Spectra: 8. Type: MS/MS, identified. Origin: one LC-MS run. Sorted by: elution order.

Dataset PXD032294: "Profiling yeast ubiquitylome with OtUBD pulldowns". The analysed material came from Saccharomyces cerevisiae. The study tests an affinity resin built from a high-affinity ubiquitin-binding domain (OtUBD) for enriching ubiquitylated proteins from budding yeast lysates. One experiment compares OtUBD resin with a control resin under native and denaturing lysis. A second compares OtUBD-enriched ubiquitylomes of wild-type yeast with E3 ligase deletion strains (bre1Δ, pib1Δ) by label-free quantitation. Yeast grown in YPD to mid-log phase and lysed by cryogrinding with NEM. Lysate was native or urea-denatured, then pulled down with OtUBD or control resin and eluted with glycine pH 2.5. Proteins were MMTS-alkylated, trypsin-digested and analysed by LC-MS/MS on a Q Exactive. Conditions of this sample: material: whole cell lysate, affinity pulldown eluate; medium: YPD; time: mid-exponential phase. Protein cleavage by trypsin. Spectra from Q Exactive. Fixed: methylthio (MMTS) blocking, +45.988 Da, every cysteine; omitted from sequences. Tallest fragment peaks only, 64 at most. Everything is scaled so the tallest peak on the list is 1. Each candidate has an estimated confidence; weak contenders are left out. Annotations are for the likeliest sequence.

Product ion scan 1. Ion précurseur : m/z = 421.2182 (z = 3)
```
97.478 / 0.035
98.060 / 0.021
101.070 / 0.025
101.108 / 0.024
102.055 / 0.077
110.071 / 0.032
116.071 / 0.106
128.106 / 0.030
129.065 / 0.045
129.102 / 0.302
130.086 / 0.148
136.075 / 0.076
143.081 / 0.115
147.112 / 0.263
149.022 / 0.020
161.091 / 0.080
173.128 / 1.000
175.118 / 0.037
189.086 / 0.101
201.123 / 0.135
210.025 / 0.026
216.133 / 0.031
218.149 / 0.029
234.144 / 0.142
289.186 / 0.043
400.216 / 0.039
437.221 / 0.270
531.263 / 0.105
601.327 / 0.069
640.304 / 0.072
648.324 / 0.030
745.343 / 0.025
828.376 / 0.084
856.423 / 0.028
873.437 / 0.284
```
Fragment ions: 147.112 [y(1) +K] | 234.144 [y(2) +S] | 648.324 [y(5) +REE] | 873.437 [y(7) +PQ] | 437.221 [y(7)(2+)] | 531.263 [y(9)(2+) +ST] | 201.123 [b(2) +SL] | 129.102 [y(1)-18] | 130.086 [y(1)-17] | 216.133 [y(2)-18] | 173.128 [a(2)] | 161.091 [internal ST-28] | 189.086 [internal ST] | 640.304 [internal PQREE] | 101.070 [Imm-Q] | 101.108 [Imm-K] | 102.055 [Imm-E]
ID: SLSTPQREESK
Estimated confidence: high
Other contenders: nothing close
Modifications: none
Error: +1.4 ppm
Share of listed intensity explained: 78%
Residues the ladder does not order: S1-L2, S3-T4, P5-Q6, R7-E9

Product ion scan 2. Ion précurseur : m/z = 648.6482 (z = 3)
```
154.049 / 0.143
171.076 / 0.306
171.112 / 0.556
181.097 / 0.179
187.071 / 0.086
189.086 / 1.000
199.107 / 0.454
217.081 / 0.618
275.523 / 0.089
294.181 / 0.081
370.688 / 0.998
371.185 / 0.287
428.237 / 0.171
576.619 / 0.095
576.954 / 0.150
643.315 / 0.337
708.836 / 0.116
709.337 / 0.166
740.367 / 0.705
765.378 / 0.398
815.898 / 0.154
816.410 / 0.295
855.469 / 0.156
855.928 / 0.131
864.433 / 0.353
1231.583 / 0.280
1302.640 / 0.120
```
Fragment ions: 855.469 [y(7)] | 428.237 [y(7)(2+)] | 1231.583 [y(11)] | 1302.640 [y(12) +A] | 708.836 [y(13)(2+) +N] | 765.378 [y(14)(2+) +L] | 815.898 [y(15)(2+) +T] | 864.433 [y(16)(2+) +P] | 576.619 [y(16)(3+)] | 217.081 [b(2) +SE] | 189.086 [a(2)] | 171.112 [internal PT-28] | 181.097 [internal PT-18] | 199.107 [internal PT] | 576.954 [y(16)(3+)+i] | 709.337 [y(13)(2+)+i]
ID: SEPTLNASSSDHKENSLK
Estimated confidence: fairly high
Other contenders: nothing close
Modifications: none
Error: -0.2 ppm
Share of listed intensity explained: 59%
Residues the ladder does not order: S1-E2, S8-D11, H12-K18

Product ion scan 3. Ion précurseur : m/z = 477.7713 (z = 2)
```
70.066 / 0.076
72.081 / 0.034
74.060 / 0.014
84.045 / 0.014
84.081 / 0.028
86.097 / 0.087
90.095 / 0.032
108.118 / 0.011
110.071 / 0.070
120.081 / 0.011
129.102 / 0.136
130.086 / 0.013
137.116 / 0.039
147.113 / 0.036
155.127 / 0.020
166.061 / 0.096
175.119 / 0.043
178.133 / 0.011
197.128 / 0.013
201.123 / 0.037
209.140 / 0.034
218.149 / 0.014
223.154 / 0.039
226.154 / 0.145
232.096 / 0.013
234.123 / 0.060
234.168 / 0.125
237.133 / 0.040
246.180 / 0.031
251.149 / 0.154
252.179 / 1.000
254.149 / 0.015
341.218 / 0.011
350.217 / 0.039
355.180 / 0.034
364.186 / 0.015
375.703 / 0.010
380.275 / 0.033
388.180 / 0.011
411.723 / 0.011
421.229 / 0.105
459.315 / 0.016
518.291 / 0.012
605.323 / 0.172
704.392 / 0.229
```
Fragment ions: 175.119 [y(1) +R] | 518.291 [y(4) +ITE] | 605.323 [y(5) +S] | 704.392 [y(6) +V] | 421.229 [y(7)(2+) +H] | 251.149 [b(2) +IH] | 350.217 [b(3) +V] | 388.180 [y(3)-17] | 223.154 [a(2)] | 72.081 [Imm-V] | 74.060 [Imm-T] | 84.045 [Imm-E-18] | 86.097 [Imm-L/I] | 110.071 [Imm-H]
ID: IHVSITER
Estimated confidence: high
Other contenders: nothing close
Modifications: none
Error: -1.4 ppm
Share of listed intensity explained: 32%
Residues the ladder does not order: I5-E7

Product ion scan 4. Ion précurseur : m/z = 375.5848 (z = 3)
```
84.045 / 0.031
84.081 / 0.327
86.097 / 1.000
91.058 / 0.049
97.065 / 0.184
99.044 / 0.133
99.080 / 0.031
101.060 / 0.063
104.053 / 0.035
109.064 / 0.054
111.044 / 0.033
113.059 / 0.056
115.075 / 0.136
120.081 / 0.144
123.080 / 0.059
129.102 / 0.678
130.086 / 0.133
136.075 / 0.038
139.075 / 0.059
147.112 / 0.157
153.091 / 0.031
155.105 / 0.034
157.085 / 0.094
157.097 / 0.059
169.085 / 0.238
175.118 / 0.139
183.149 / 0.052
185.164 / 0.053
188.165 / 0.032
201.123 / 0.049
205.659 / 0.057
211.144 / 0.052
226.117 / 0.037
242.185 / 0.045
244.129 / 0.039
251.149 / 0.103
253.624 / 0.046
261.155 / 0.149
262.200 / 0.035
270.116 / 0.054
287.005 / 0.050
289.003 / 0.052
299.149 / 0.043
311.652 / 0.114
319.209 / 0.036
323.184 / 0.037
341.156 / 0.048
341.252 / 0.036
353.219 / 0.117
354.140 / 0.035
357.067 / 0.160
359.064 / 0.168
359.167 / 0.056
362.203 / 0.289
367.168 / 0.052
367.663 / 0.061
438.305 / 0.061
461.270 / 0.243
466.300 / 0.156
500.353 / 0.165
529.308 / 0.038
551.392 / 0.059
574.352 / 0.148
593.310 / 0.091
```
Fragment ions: 147.112 [y(1) +K] | 261.155 [y(2) +N] | 362.203 [y(3) +T] | 461.270 [y(4) +V] | 574.352 [y(5) +L] | 242.185 [b(2) +IK] | 341.252 [b(3) +V] | 438.305 [b(4) +P] | 551.392 [b(5) +I] | 129.102 [y(1)-18] | 130.086 [y(1)-17] | 244.129 [y(2)-17] | 211.144 [b(4)-17(2+)] | 84.081 [Imm-K-17] | 86.097 [Imm-L/I]
ID: IKVPILVTNK
Estimated confidence: high
Other contenders: nothing close
Modifications: none
Error: -0.3 ppm
Share of listed intensity explained: 48%
Residues the ladder does not order: I1-K2

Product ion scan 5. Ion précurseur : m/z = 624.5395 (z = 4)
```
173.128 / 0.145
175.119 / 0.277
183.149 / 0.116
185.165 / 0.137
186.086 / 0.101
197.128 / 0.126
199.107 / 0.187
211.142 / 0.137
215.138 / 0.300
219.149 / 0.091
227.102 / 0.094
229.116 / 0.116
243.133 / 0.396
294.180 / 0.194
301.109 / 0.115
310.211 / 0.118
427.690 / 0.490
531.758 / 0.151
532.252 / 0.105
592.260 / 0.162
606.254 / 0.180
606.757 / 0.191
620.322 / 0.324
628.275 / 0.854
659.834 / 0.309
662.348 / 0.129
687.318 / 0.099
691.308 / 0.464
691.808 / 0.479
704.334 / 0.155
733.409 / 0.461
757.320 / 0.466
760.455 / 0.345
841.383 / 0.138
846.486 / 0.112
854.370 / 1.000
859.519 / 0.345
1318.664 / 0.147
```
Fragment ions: 175.119 [y(1) +R] | 628.275 [y(6)] | 757.320 [y(7) +E] | 854.370 [y(8) +P] | 427.690 [y(8)(2+)] | 531.758 [b(9)(2+)] | 606.254 [b(10)(2+) +C] | 691.308 [b(12)(2+) +IG] | 219.149 [a(2)] | 199.107 [internal PE-28] | 227.102 [internal PE] | 606.757 [b(10)(2+)+i] | 691.808 [b(12)(2+)+i]
ID: VFEHLAHNNCIGIFPEGGSHDR
Estimated confidence: fairly high
Other contenders: nothing close
Modifications: only the fixed ones
Error: +0.7 ppm
Share of listed intensity explained: 50%
Residues the ladder does not order: V1-N9, I11-G12, I13-F14, G17-D21

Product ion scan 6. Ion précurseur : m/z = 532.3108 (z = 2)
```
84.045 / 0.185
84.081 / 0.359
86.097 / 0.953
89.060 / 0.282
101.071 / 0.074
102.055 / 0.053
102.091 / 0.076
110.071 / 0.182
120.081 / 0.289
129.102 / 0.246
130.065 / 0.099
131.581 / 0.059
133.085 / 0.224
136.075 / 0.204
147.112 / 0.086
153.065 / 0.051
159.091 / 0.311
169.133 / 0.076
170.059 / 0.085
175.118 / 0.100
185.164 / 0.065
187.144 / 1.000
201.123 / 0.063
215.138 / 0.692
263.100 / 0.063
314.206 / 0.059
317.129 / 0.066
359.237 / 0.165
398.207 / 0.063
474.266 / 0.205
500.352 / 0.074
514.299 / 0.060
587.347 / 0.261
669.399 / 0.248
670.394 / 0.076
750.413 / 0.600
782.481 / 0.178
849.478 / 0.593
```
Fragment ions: 175.118 [y(1) +R] | 359.237 [y(3) +IA] | 474.266 [y(4) +D] | 587.347 [y(5) +L] | 750.413 [y(6) +Y] | 849.478 [y(7) +V] | 215.138 [b(2) +TL] | 314.206 [b(3) +V] | 187.144 [a(2)] | 86.097 [Imm-L/I] | 136.075 [Imm-Y]
ID: TLVYLDIAR
Estimated confidence: high
Other contenders: nothing close
Modifications: none
Error: -0.3 ppm
Share of listed intensity explained: 57%
Residues the ladder does not order: T1-L2, I7-A8

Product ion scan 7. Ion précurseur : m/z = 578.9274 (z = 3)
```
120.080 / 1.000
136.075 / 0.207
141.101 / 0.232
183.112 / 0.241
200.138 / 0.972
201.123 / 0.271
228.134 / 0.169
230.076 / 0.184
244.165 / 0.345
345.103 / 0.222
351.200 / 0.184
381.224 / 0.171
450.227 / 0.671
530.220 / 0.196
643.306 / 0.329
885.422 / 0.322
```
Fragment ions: 244.165 [y(2) +PK] | 381.224 [y(3) +H] | 530.220 [y(4) +C] | 643.306 [y(5) +L] | 885.422 [y(7) +EL] | 228.134 [b(2) +NI] | 200.138 [a(2)] | 230.076 [internal ND] | 345.103 [internal NDD] | 120.080 [Imm-F]
ID: NINDDMFELLCHPK
Estimated confidence: fairly high
Other contenders: nothing close
Modifications: only the fixed ones
Error: +1.6 ppm
Share of listed intensity explained: 68%
Residues the ladder does not order: N1-I2, N3-F7, E8-L9, P13-K14

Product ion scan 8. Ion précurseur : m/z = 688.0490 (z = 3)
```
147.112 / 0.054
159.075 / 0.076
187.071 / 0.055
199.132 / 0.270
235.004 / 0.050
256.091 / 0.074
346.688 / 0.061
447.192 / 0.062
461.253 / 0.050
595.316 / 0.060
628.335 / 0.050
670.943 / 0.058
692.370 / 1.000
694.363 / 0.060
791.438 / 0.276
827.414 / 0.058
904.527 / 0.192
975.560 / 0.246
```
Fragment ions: 595.316 [y(5)] | 692.370 [y(6) +P] | 346.688 [y(6)(2+)] | 791.438 [y(7) +V] | 904.527 [y(8) +I] | 975.560 [y(9) +A] | 187.071 [b(2) +DA] | 628.335 [b(7)] | 827.414 [b(10) +AAG] | 256.091 [b(3)-18] | 159.075 [a(2)]
ID: DASAGLLAAGFIAIVPGYISR
Estimated confidence: fairly high
Other contenders: nothing close
Modifications: none
Error: -0.3 ppm
Share of listed intensity explained: 78%
Residues the ladder does not order: D1-A2, S3-L7, A8-G10, F11-I12, G17-R21